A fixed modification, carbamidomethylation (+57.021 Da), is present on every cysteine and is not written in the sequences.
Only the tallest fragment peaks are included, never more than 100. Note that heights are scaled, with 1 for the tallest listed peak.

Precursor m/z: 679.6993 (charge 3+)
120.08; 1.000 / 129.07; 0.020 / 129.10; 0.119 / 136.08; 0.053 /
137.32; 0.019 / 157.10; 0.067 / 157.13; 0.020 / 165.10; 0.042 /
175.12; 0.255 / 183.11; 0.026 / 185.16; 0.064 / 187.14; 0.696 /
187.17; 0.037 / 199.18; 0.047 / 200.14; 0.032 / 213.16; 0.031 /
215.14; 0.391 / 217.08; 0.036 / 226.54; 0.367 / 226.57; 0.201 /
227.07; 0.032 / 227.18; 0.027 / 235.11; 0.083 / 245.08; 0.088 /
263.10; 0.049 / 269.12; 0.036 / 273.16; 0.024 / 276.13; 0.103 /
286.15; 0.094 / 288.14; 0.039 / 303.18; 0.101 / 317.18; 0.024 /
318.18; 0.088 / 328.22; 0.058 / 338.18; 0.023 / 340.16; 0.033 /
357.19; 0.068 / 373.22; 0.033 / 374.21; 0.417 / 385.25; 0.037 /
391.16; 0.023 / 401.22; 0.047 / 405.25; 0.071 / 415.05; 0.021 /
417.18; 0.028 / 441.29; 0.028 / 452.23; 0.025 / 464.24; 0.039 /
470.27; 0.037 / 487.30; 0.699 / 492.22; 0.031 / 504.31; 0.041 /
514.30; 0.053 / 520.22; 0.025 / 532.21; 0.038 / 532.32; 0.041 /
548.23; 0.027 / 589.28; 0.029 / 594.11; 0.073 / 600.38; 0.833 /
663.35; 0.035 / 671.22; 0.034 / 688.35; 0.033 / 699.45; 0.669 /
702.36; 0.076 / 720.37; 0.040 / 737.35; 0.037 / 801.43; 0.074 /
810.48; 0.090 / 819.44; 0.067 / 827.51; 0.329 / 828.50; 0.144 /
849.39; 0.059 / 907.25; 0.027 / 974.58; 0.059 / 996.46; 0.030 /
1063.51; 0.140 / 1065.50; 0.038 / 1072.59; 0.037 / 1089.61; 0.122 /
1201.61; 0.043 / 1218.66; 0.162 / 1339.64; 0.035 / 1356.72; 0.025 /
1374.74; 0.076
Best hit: TILGFMGVEDFQVILAQR
Probability: 0.99
Molecular formula: C93H149N23O26S | Calculated mass: 2036.0765 Da | Error: -0.2 ppm | Explained intensity: 81% | Bonds covered: 16 of 17 | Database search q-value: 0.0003 | Precursor neutral mass: 2036.076 Da | Order not fixed by the main ion series: T1-I2
Marked peaks: 175.12 is y1, 303.18 is y2, 374.21 is y3, 487.30 is y4, 600.38 is y5, 699.45 is y6, 827.51 is y7, 974.58 is y8, 1089.61 is y9, 1218.66 is y10, 1374.74 is y12, 215.14 is b2, 328.22 is b3, 385.25 is b4, 532.32 is b5, 663.35 is b6, 720.37 is b7, 819.44 is b8, 1063.51 is b10, 286.15 is y2-NH3, 357.19 is y3-NH3, 470.27 is y4-NH3, 810.48 is y7-NH3, 1072.59 is y9-NH3, 1201.61 is y10-NH3, 1356.72 is y12-H2O, 514.30 is b5-H2O, 702.36 is b7-H2O, 801.43 is b8-H2O, 187.14 is a2, 504.31 is a5, 129.10 is internal GV-CO, 157.10 is internal GV, 185.16 is internal VI-CO, 199.18 is internal IL-CO, 213.16 is internal VI, 217.08 is internal ED-CO, 227.07 is internal ED-H2O, 227.18 is internal IL, 235.11 is internal DF-CO, 245.08 is internal ED, 263.10 is internal DF, 276.13 is internal FQ, 288.14 is internal MGV, 318.18 is internal LGF, 391.16 is internal DFQ, 417.18 is internal MGVE, 120.08 is F immonium

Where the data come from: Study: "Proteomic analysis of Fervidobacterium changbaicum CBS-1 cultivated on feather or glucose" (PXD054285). The sample was taken from Fervidobacterium changbaicum. Experimental condition: strain: CBS-1; genome: CP026721. The protease used was trypsin. The data come from Orbitrap Exploris 480.